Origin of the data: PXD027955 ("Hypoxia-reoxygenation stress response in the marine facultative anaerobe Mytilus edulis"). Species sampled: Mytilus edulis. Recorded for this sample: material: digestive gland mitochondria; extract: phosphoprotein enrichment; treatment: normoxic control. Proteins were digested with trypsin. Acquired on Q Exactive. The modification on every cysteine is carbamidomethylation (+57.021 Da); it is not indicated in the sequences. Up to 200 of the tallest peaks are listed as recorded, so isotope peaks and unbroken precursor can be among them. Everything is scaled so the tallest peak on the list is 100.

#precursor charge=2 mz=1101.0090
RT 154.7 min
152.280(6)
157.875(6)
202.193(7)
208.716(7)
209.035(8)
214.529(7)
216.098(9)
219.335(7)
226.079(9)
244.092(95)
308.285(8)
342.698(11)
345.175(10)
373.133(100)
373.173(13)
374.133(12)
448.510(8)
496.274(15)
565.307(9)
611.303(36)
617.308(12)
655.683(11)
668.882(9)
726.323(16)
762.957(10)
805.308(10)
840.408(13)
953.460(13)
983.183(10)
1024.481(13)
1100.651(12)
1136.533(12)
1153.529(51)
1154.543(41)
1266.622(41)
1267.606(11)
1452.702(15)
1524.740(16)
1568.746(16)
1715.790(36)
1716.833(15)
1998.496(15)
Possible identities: {"NEEIFDWIEANLDDFTTK as its M+1 isotope": "90%"}
Mods: none
Matched intensity: 56%
Cleavages seen: 10 of 17
Neutral mass: 2200.003 Da (M+1 peak)
Residues whose order the peaks leave open: N1-E2, I4-D6, N11-L12, F15-K18
Fragment annotation:
a2	216.098
b2-H2O	226.079
b2	244.092
b3	373.133
b3 13C	374.133
y4	496.274
y5	611.303
y6	726.323
y8	953.460
y9	1024.481
y10-NH3	1136.533
y10	1153.529
y11	1266.622
y12	1452.702